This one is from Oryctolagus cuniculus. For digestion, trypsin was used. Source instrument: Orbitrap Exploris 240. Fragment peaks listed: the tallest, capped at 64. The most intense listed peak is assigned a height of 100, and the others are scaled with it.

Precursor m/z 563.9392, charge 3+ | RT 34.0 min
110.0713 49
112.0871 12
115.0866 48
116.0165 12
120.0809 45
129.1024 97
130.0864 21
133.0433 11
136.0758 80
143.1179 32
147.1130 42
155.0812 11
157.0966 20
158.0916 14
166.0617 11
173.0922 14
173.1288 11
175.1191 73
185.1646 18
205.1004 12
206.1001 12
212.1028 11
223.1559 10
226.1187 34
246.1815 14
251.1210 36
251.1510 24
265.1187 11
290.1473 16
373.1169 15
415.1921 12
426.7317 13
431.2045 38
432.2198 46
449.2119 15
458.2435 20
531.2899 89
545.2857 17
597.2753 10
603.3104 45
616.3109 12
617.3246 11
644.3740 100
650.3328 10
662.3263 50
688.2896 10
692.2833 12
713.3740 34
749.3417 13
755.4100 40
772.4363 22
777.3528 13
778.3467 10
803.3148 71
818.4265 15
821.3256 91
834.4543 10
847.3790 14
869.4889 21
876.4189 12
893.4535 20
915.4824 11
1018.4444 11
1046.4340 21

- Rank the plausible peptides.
  EYRPC(+57.02)DPQLVQER
Est. probability: 99%

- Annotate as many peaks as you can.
  y(1) 175.12; y(3) 432.22; y(4) 531.29; y(5) 644.37; y(6) 772.44; y(7) 869.49; b(3) 449.21; b(6) 821.33; b(8) 1046.43; y(1)-NH3 158.09; y(3)-NH3 415.19; y(6)-NH3 755.41; y(7)-NH3 2+ 426.73; b(3)-H2O 431.20; b(5)-H2O 688.29; b(6)-H2O 803.31; b(12)-H2O 2+ 749.34; a(2) 265.12; a(8) 1018.44; int PQ 226.12; int PC(+57.02)D 373.12; R-NH3 immonium 112.09; C(cam) immonium 133.04; Y immonium 136.08